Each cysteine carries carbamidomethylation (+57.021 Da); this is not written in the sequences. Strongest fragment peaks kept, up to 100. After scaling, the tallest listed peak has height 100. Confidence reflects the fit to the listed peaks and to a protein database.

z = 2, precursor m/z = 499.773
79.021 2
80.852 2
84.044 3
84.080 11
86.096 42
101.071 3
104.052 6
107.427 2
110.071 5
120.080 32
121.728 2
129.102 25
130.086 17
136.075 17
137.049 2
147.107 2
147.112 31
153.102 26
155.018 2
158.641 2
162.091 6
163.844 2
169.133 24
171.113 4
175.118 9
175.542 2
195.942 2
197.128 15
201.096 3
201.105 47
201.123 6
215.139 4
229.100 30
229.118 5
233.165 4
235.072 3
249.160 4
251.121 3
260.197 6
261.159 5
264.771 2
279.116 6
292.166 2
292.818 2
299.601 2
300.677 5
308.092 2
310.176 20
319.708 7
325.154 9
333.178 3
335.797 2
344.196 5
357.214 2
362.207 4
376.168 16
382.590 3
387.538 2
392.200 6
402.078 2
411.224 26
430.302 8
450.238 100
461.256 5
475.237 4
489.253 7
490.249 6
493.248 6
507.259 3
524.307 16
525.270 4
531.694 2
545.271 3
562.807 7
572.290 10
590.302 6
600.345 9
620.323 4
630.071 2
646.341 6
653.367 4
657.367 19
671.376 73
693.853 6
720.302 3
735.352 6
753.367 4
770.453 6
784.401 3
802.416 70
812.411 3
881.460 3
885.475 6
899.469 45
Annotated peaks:
- 147.112: y1
- 310.176: y2
- 411.224: y3
- 524.307: y4
- 671.376: y5
- 802.416: y6
- 899.469: y7
- 450.238: y7 2+
- 197.128: b2
- 475.237: b4
- 129.102: y1-H2O
- 130.086: y1-NH3
- 292.166: y2-H2O
- 653.367: y5-H2O
- 784.401: y6-H2O
- 881.460: y7-H2O
- 169.133: a2
- 201.105: internal-PM-CO
- 215.139: internal-LT
- 229.100: internal-PM
- 233.165: internal-FL-CO
- 251.121: internal-MF-CO
- 261.159: internal-FL
- 279.116: internal-MF
- 344.196: internal-FLT-H2O
- 362.207: internal-FLT
- 376.168: internal-PMF
- 392.200: internal-MFL
- 489.253: internal-PMFL
- 493.248: internal-MFLT
- 525.270: internal-FLTY
- 590.302: internal-PMFLT
- 753.367: internal-PMFLTY
- 84.080: imm K-NH3
- 86.096: imm L/I
- 104.052: imm M
- 120.080: imm F
- 136.075: imm Y
Top candidate: VPMFLTYK (confidence 99%)
Modified residues: none
Molecular formula: C49H75N9O11S
Calculated monoisotopic mass: 997.5307 Da
Measured neutral mass: 997.531 Da
Further peaks fit a co-eluting peptide: LDIGPIQSR, charge 2, m/z 499.78; its peaks: y1 175.118, b2 229.118, y5 600.345, y6 657.367, y7 770.453, y8 885.475

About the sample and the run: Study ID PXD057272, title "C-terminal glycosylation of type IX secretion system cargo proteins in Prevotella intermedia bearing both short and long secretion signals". Sampled organism(s): Prevotella intermedia ATCC 25611 = DSM 20706. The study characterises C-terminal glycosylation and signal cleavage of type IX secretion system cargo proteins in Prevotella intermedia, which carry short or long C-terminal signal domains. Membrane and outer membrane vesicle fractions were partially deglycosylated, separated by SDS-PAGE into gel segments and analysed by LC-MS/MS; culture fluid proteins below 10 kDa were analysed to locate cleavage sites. Conditions of this sample: strain: ATCC 25611; medium: brain-heart infusion and tryptic soy broth with hemin, vitamin K and cysteine; time: 24 h growth. Enzymatic digestion was performed using trypsin. The spectra were recorded on Orbitrap Fusion Lumos.